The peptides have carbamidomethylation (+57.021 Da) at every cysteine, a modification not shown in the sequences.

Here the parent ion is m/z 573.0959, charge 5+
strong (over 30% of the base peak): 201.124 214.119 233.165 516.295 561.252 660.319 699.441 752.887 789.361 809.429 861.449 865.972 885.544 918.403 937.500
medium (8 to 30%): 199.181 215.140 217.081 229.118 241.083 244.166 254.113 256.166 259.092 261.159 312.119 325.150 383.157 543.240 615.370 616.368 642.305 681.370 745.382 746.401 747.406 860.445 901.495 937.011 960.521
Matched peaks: {"937.500": "y7", "752.887": "y12^2", "809.429": "y13^2 +I", "865.972": "y14^2 +I", "901.495": "y15^2 +A", "937.011": "y16^2 +A", "561.252": "b5", "660.319": "b6 +V", "789.361": "b7 +E", "918.403": "b8 +E", "543.240": "b5-18", "642.305": "b6-18", "201.124": "int. EV-28", "214.119": "int. AAA", "217.081": "int. SE", "229.118": "int. EV", "241.083": "int. EE-18", "256.166": "int. AAI", "259.092": "int. EE"}
Call: KSESEVEEAAAIIAQRPDNPREFFK
P(correct): 0.90
Elemental formula: C125H197N35O42; Theoretical neutral mass: 2860.4355 Da; Precursor mass error: +2.6 ppm; Explained intensity: 59%; Bond coverage: 10 of 24; Protein: Drebrin (DBN1, Q16643); Precursor neutral mass: 2860.443 Da; Order not shown by the fragments: K1-E5, A14-D18, N19-K25

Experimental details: Source organism: Homo sapiens. Proteins were digested with trypsin. The fragments were produced by HCD.